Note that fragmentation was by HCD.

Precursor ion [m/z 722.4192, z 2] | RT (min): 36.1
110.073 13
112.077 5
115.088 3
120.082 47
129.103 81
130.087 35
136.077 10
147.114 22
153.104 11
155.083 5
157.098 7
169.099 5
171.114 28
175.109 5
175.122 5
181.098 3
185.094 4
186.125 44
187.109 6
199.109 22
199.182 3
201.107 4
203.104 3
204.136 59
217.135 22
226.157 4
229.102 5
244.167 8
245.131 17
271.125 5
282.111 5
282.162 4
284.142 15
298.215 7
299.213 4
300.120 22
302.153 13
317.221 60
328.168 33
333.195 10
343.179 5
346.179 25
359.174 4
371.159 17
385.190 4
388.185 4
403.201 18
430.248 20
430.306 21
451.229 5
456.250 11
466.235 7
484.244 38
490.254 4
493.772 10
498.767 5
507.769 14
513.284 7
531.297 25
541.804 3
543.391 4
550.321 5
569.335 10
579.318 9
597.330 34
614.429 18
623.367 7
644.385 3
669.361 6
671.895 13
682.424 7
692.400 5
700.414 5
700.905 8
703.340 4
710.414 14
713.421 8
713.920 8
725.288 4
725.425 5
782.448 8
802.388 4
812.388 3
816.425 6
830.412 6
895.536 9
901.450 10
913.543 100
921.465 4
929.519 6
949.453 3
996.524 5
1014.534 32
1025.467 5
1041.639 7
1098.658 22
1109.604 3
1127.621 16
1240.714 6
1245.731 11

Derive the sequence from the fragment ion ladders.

From precursor m/z 722.4192 and charge 2+, the neutral mass comes to 1442.824 Da.

y series, C-terminal residue first, counted from water plus a proton (19.018):
y1 147.114: +128.096 = K
y2 204.136: +57.022 = G
y3 317.221: +113.085 = L/I
y4 430.306: +113.085 = L/I
y5 543.391: +113.085 = L/I
y6 614.429: +71.038 = A
y ion 913.543: +299.114 = a gap that this step does not resolve
y ion 1041.639: +128.096 = K
y ion 1098.658: +57.019 = G
y ion 1245.731: +147.073 = F
What is left from the last y ion to MH+: 198.10 = a gap that could be P + T

b-ion series, N-terminus onward, starting at 1.007 (a proton):
b2 199.109: +198.102 = a gap that could be P + T
b3 346.179: +147.070 = F
b4 403.201: +57.022 = G
b5 531.297: +128.096 = K
b ion 830.412: +299.115 = a gap that this step does not resolve
b ion 901.450: +71.038 = A
b ion 1014.534: +113.084 = L/I
b ion 1127.621: +113.087 = L/I
b ion 1240.714: +113.093 = L/I
Spacing between the final b ion and MH+ minus water: 185.11 = a gap that could be G + K

That gives <198.102>FGK<299.115>ALLLGK; these steps do not settle the rest. Each L may be isoleucine.

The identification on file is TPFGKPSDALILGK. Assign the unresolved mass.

198.102: TP, 198.100 by calculation
299.115: PSD, 299.112 by calculation
Calculated mass 1442.813 Da; observed 1442.824 Da.

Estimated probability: 0.99
Identified fragments:
- 120.082: Imm-F
- 129.103: y1-H2O
- 130.087: y1-NH3
- 147.114: y1
- 157.098: internal PS-CO
- 171.114: a2
- 181.098: b2-H2O
- 185.094: internal PS
- 186.125: y2-H2O
- 187.109: y2-NH3
- 199.109: b2
- 204.136: y2
- 217.135: internal PF-CO
- 226.157: internal KP
- 245.131: internal PF
- 282.111: internal PSD-H2O
- 298.215: internal ALI
- 299.213: y3-H2O
- 300.120: internal PSD
- 302.153: internal PFG
- 317.221: y3
- 328.168: b3-H2O
- 333.195: internal FGK
- 346.179: b3
- 371.159: internal PSDA
- 385.190: b4-H2O
- 403.201: b4
- 430.248: internal PFGK
- 430.306: y4
- 451.229: b9++
- 484.244: internal PSDAL
- 498.767: b10-H2O++
- 507.769: b10++
- 513.284: b5-H2O
- 531.297: b5
- 543.391: y5
- 597.330: internal PSDALI
- 614.429: y6
- 623.367: y12++
- 671.895: y13++
- 713.421: parent-H2O++
- 713.920: parent-H2O++ isotope
- 830.412: b8
- 895.536: y9-H2O
- 901.450: b9
- 913.543: y9
- 996.524: b10-H2O
- 1014.534: b10
- 1041.639: y10
- 1098.658: y11
- 1109.604: b11-H2O
- 1127.621: b11
- 1240.714: b12
- 1245.731: y12